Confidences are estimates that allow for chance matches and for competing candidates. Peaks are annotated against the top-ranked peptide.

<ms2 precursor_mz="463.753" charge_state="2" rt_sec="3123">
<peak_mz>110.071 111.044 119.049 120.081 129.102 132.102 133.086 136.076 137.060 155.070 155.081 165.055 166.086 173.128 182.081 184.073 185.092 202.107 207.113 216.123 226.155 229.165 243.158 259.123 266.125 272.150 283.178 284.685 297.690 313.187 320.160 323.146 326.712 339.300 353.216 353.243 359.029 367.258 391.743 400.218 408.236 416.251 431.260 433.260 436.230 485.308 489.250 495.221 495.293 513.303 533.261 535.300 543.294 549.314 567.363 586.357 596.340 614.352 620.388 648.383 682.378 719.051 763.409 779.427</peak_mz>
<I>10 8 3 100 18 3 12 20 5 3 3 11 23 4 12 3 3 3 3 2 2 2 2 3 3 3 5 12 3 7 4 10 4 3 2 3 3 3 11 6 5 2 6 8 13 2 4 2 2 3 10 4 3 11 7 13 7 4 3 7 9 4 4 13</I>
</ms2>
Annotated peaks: {"166.09": "y(1)", "682.38": "y(6)", "779.43": "y(7)", "313.19": "internal PSK", "400.22": "internal PSKS", "416.25": "internal SKSI", "513.30": "internal PSKSI", "614.35": "internal PSKSIT", "120.08": "immonium F"}
What it could be:
  FPSKSITF | probable, 85%
Explained intensity: 35%
Backbone bonds with an ion: 3 of 7
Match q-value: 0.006
Protein: PHD finger protein 3 (PHF3, Q92576)
Residues: 1775-1782
Organism: Homo sapiens

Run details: The material is from Homo sapiens. Recorded for this sample: material: lung tumor tissue; clinical group: non-small cell lung carcinoma; extract: MHC class I immunoprecipitation (W6/32), eluted peptides. Digestion: none; peptides measured without protease treatment. Tandem mass spectra were obtained on orbitrap.